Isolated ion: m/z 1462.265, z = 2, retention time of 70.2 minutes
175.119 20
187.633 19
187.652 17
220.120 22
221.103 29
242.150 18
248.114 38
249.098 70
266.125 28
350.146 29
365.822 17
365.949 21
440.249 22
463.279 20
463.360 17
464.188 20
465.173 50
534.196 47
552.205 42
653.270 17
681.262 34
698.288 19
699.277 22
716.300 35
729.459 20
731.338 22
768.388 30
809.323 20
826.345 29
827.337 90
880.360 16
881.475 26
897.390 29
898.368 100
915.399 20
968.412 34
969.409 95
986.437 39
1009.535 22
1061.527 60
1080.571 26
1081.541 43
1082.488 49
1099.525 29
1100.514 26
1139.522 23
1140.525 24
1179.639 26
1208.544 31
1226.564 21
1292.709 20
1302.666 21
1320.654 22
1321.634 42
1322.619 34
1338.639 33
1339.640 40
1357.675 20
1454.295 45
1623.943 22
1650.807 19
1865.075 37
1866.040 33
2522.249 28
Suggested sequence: QHTDSFQAALGSLPVDKAQELQAVLGLS (confidence 60%); other (confidence 40%)
Neutral mass: 2922.515 Da
What each peak is:
* 242.15 = int(LQ)
* 248.11 = b2-H2O
* 249.10 = b2-NH3
* 266.13 = b2
* 350.15 = b3-NH3
* 440.25 = int(PVDK)
* 464.19 = b4-H2O
* 465.17 = b4-NH3
* 552.21 = b5-NH3
* 698.29 = b6-H2O
* 699.28 = b6-NH3
* 716.30 = b6
* 768.39 = b15-NH3^2
* 826.35 = b7-H2O
* 827.34 = b7-NH3
* 897.39 = b8-H2O
* 898.37 = b8-NH3
* 915.40 = b8
* 968.41 = b9-H2O
* 969.41 = b9-NH3
* 986.44 = b9
* 1082.49 = b10-NH3
* 1099.53 = b10
* 1139.52 = b11-NH3
* 1140.53 = b11-NH3+i
* 1226.56 = b12-NH3
* 1338.64 = b13-H2O
* 1339.64 = b13-NH3
* 1650.81 = b16-NH3

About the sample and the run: Taxonomy: Homo sapiens. Experimental condition: strain: HEK293T; material: cells; genotype: overexpression of SFB-tagged ASF1B; treatment: bait: SFB-ASF1B; extract: tandem affinity purification. The proteins underwent trypsin digestion. The mass spectrometer used was Q Exactive HF, with HCD as the fragmentation method.